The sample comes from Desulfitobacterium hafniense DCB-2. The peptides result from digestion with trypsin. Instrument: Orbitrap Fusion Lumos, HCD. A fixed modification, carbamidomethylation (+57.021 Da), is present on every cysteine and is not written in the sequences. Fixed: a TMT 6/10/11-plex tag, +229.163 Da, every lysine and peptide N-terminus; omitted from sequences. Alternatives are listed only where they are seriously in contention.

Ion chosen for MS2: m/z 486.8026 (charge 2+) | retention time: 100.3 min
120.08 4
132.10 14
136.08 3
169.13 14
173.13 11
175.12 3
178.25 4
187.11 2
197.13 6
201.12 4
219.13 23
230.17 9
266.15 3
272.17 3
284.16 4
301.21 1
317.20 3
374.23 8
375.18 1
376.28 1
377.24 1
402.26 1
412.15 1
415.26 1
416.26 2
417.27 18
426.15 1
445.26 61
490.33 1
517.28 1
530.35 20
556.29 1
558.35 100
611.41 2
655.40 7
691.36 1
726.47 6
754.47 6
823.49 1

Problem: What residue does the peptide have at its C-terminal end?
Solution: It is leucine or isoleucine (L/I).

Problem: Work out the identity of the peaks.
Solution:
ion	m/z
y(1)	132.10
int(PV-CO)	169.13
int(VS)	187.11
int(PV)	197.13
y(2)-H2O	201.12
y(2)	219.13
whole tag	230.17
int(PVS-H2O)	266.15
int(PVS)	284.16
b(1)	317.20
b(2)	374.23
y(4)	415.26
a(3)	417.27
b(3)	445.26
a(4)	530.35
b(4)	558.35
b(5)	655.40
a(6)	726.47
b(6)	754.47
b(7)-H2O	823.49

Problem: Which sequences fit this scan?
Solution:
- SGALPVSL (almost certain)

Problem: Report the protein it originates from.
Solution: Multifunctional fusion protein (secD, B8FQU8), residues 214 to 221.

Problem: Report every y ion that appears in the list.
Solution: y1, y2 and y4.